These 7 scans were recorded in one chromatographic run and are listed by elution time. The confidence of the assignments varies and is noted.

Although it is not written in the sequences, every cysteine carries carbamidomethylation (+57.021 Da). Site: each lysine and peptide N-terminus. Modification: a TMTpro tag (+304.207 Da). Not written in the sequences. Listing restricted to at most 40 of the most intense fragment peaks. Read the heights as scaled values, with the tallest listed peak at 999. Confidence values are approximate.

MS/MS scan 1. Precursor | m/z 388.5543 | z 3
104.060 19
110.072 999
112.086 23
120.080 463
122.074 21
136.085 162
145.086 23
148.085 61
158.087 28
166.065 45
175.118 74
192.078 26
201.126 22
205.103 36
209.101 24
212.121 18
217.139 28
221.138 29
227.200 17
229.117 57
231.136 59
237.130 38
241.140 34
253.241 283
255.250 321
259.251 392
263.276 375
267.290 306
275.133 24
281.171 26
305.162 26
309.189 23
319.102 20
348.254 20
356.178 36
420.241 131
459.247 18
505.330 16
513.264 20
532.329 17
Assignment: DLTAHFR (75%)
Observed mass: 1162.641 Da
Matched peaks:
* 110.072 = H immonium
* 112.086 = R-NH3 immonium
* 120.080 = F immonium
* 175.118 = y1
* 305.162 = y2-NH3
* 420.241 = b1
* 459.247 = y3
* 505.330 = a2
* 513.264 = y4-NH3

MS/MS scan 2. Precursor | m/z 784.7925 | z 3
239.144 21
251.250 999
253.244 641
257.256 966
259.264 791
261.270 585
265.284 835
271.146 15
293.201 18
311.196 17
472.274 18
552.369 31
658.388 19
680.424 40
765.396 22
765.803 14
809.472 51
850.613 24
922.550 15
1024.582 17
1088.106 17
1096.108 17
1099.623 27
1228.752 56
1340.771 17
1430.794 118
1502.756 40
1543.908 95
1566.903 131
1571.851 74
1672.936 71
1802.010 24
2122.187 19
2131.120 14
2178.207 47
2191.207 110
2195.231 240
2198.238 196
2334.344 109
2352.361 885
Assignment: LKYSQSDLEQTK (90%)
Intensity explained: 19% | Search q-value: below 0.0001 | Observed mass: 2351.356 Da
Matched peaks:
* 552.369 = y2
* 658.388 = b6^2
* 680.424 = y3
* 809.472 = y4
* 850.613 = b2
* 922.550 = y5
* 1228.752 = b5
* 1430.794 = b7
* 1502.756 = y10
* 1543.908 = b8
* 1672.936 = b9
* 2352.361 = precursor

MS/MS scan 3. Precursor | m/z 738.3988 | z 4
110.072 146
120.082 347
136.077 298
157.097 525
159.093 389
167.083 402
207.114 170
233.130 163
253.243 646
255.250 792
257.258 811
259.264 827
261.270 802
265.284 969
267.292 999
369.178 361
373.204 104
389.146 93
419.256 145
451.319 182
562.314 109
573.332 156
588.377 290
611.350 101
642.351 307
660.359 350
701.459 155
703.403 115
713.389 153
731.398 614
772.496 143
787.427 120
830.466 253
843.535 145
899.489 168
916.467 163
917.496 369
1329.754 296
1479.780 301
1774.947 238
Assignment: GGPGSAVSPYPSFNPSSDVAALHK (90%)
Intensity explained: 32% | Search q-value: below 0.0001 | Observed mass: 2949.566 Da
Matched peaks:
* 110.072 = H immonium
* 120.082 = F immonium
* 136.077 = Y immonium
* 419.256 = b2
* 451.319 = y1
* 573.332 = b4
* 588.377 = y2
* 642.351 = b5-H2O
* 660.359 = b5
* 701.459 = y3
* 703.403 = a6
* 713.389 = b6-H2O
* 731.398 = b6
* 772.496 = y4
* 830.466 = b7
* 843.535 = y5
* 899.489 = b8-H2O
* 917.496 = b8

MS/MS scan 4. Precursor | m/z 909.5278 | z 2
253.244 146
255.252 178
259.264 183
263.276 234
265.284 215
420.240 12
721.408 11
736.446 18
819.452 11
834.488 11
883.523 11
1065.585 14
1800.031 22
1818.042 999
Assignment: DLTSLTFGVEK (90%)
Intensity explained: 51% | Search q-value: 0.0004 | Observed mass: 1817.041 Da
Matched peaks:
* 420.240 = b1
* 721.408 = b4
* 736.446 = y4
* 834.488 = b5
* 883.523 = y5
* 1818.042 = precursor

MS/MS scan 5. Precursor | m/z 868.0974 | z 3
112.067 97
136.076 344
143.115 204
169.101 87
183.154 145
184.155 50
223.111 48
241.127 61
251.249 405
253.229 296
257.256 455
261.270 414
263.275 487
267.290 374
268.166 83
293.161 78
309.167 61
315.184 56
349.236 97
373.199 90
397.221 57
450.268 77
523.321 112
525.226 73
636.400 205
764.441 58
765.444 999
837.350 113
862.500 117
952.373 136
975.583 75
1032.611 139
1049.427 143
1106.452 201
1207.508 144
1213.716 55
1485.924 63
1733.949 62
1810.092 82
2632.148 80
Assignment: AFLEPLGLSYTGPDNSSVDCR (99%)
Intensity explained: 42% | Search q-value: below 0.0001 | From protein: Leukocyte receptor cluster member 8 isoform X5 (LOC100774417, A0A9J7GI76) | Residues: 789-809 | Observed mass: 2601.270 Da
Matched peaks:
* 136.076 = Y immonium
* 268.166 = int(PLG)
* 523.321 = b2
* 525.226 = y9^2
* 636.400 = b3
* 765.444 = b4
* 837.350 = y7
* 862.500 = b5
* 952.373 = y8
* 975.583 = b6
* 1032.611 = b7
* 1049.427 = y9
* 1106.452 = y10
* 1207.508 = y11

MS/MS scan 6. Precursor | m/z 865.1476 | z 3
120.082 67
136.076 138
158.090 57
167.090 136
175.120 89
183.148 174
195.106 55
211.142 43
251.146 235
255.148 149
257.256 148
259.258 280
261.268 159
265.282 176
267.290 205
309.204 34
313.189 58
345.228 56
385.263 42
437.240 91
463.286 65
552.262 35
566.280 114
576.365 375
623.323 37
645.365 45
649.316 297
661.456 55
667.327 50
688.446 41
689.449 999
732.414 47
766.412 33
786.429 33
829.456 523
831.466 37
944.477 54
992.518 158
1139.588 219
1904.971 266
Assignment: SALIPPLEETVFYPSPYPIR (99%)
Intensity explained: 62% | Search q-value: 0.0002 | Observed mass: 2592.421 Da
Matched peaks:
* 120.082 = F immonium
* 136.076 = Y immonium
* 158.090 = y1-NH3
* 175.120 = y1
* 183.148 = int(IP-CO)
* 211.142 = int(IP)
* 385.263 = y3
* 437.240 = int(PPLE)
* 463.286 = b2
* 566.280 = int(PPLEE)
* 576.365 = b3
* 645.365 = y5
* 661.456 = a4
* 667.327 = int(PPLEET)
* 689.449 = b4
* 732.414 = y6
* 829.456 = y7
* 944.477 = y16-NH3^2
* 992.518 = y8
* 1139.588 = y9
* 1904.971 = y16

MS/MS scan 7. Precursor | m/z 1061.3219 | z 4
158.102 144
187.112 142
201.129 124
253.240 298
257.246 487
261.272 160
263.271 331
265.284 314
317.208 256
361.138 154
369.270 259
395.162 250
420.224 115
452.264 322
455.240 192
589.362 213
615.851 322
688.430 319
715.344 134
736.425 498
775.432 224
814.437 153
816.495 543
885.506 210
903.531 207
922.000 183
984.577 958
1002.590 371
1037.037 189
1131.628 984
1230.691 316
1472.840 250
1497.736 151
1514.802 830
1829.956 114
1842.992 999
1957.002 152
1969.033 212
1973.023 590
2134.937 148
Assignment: GVAGVQSVEVQLENQMVLVQTTLPSQEVQALLESTGR (90%)
Intensity explained: 54% | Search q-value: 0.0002 | From protein: Copper chaperone for superoxide dismutase (Ccs, G3I4K4) | Residues: 35-71 | Observed mass: 4241.258 Da
Matched peaks:
* 420.224 = y4
* 589.362 = b4
* 688.430 = b5
* 775.432 = y7
* 814.437 = y15^2
* 816.495 = b6
* 885.506 = b7-H2O
* 903.531 = b7
* 984.577 = b8-H2O
* 1002.590 = b8
* 1131.628 = b9
* 1230.691 = b10
* 1497.736 = y14-NH3
* 1514.802 = y14
* 1829.956 = y17
* 1842.992 = b15
* 1957.002 = b16-NH3

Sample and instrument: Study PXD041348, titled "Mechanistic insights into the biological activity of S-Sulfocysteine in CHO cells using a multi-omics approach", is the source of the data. organism=Cricetulus griseus. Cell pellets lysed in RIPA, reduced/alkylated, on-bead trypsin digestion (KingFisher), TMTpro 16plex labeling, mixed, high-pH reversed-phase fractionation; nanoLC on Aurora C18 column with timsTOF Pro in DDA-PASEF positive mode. Sample details: run type: fraction series; strain: CHO-K1 GS; material: cells; extract: tryptic peptides, high pH reversed-phase fraction; fraction: fraction 3. Digestion of the proteins employed trypsin. Measurements were performed with timsTOF Pro as the instrument.